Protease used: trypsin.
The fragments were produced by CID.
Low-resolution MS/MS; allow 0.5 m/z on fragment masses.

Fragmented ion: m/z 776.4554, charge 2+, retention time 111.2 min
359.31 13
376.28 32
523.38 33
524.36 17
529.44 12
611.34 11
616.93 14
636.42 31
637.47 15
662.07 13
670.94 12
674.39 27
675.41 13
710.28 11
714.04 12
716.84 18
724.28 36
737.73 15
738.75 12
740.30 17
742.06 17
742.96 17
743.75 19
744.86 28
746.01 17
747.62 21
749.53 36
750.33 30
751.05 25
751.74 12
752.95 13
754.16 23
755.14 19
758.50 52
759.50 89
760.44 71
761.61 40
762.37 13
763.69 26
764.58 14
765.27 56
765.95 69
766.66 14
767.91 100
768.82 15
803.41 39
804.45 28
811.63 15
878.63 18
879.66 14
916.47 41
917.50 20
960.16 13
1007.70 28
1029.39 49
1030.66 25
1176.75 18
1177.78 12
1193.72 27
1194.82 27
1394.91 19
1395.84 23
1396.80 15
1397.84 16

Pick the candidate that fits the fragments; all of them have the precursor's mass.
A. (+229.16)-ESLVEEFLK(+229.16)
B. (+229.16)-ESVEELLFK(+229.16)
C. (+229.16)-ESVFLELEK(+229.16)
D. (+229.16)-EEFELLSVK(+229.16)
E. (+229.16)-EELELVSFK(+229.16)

Answer B: (+229.16)-ESVEELLFK(+229.16). Matched ions (b and y): 7 for A, 13 for B, 6 for C, 7 for D and 6 for E.

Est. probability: 0.99
Peak labels:
mz,ion
359.31,b1 or y1-NH3
376.28,y1
523.38,y2
636.42,y3
637.47,y3 M+1
674.39,b4
675.41,b4 M+1
749.53,y4
803.41,b5
878.63,y5
916.47,b6
917.50,b6 M+1
1007.70,y6
1176.75,b8 or y8-NH3
1193.72,y8